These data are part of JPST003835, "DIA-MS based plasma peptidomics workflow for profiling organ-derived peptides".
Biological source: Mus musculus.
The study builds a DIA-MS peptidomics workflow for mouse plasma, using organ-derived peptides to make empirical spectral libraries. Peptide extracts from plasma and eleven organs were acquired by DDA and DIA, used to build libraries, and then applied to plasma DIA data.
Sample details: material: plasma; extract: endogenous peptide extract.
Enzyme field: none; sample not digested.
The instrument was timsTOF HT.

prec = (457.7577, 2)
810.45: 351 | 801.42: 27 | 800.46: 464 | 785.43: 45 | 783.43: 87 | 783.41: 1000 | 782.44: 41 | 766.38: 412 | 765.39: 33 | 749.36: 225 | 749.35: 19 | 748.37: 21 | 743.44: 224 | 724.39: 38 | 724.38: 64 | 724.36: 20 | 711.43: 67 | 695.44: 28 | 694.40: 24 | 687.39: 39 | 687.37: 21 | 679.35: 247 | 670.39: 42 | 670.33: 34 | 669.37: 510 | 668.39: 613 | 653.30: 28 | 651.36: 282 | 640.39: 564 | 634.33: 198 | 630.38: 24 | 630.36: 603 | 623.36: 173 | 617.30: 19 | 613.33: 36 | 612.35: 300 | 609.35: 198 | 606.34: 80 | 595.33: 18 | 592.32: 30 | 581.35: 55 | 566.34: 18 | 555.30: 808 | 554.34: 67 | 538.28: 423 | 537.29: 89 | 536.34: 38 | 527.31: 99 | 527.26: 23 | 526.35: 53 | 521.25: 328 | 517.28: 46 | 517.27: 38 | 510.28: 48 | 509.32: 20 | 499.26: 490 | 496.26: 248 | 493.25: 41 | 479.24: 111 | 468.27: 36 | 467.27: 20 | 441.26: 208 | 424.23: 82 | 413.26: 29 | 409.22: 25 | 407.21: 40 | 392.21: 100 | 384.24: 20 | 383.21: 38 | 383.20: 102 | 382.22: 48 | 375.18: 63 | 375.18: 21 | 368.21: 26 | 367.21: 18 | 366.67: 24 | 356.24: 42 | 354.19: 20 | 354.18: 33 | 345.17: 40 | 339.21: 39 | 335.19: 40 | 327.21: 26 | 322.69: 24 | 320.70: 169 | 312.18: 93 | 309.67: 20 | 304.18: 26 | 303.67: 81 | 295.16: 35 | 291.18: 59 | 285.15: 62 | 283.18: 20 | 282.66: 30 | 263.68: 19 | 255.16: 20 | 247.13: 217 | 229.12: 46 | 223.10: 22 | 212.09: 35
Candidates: {"NGIRNIDL": 0.99}
Explained intensity: 58%; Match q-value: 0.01; Protein match: E3 ubiquitin-protein ligase MARCHF6 (Marchf6, Q6ZQ89); Protein positions: 794-801; Protein's organism: Mus musculus; Precursor neutral mass: 913.501 Da
Matched peaks:
- y2-H2O+, 229.12
- y2+, 247.13
- b7-H2O++, 383.20
- internal IRN, 384.24
- b7++, 392.21
- a4+, 413.26
- b4-NH3+, 424.23
- b4+, 441.26
- internal RNID, 499.26
- a5+, 527.31
- b5-H2O+, 537.29
- b5-NH3+, 538.28
- b5+, 555.30
- y5-H2O+, 612.35
- y5-NH3+, 613.33
- y5+, 630.36
- a6+, 640.39
- b6-NH3+, 651.36
- b6+, 668.39
- y6+, 743.44
- b7-NH3+, 766.38
- b7+, 783.41
- y7+, 800.46